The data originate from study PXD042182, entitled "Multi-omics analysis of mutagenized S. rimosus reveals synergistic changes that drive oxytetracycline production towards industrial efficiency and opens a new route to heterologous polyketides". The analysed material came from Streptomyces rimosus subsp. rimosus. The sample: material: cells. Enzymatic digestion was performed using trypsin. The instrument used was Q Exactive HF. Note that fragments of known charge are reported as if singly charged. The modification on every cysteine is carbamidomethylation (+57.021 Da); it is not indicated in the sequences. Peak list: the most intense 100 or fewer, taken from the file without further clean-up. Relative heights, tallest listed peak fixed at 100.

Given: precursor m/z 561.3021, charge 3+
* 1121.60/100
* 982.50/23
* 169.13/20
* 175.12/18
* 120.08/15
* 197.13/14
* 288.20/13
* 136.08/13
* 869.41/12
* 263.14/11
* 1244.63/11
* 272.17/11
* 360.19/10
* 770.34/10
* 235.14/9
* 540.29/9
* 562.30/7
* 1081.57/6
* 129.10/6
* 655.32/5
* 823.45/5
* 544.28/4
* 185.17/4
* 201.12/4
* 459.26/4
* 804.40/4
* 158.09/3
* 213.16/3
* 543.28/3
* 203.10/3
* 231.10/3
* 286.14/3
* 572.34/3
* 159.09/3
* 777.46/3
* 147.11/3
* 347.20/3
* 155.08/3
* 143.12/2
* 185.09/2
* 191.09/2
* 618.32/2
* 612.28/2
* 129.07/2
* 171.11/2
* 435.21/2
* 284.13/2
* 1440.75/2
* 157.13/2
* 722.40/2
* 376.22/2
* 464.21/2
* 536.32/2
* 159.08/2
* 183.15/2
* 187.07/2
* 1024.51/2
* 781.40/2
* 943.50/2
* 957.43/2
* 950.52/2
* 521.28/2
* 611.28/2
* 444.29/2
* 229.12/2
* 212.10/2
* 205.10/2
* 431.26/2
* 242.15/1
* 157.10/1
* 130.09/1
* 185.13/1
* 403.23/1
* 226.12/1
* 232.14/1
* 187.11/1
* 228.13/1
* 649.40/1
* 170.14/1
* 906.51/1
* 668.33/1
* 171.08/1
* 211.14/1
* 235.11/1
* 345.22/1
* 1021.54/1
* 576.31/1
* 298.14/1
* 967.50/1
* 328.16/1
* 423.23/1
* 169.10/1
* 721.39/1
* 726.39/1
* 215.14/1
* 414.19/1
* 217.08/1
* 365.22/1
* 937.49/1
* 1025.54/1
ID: AGIPVYVLVDDHDLR
Certainty: near certain
Formula: C76H120N20O23
Monoisotopic mass: 1680.8835 Da
Error: +0.6 ppm
Cleavages seen: 12 of 14
Protein match: Putative restriction endonuclease domain-containing protein (SRIMR7_11595, A0ABY3YZQ6)
Position in protein: 153-167
Species: Streptomyces rimosus
Precursor neutral mass: 1680.884 Da
Residues whose order the peaks leave open: A1-G2, P4-V5
Ions assigned:
- 175.12: y1 +R
- 288.20: y2 +L
- 403.23: y3 +D
- 540.29: y4 +H
- 655.32: y5 +D
- 328.16: y5^2+
- 770.34: y6 +D
- 869.41: y7 +V
- 435.21: y7^2+
- 982.50: y8 +L
- 1081.57: y9 +V
- 1244.63: y10 +Y
- 1440.75: y12 +PV
- 129.07: b2 +AG
- 242.15: b3 +I
- 158.09: y1-NH3
- 360.19: internal-PVY
- 376.22: internal-YVL
- 459.26: internal-PVYV
- 572.34: internal-PVYVL
- 136.08: imm. Y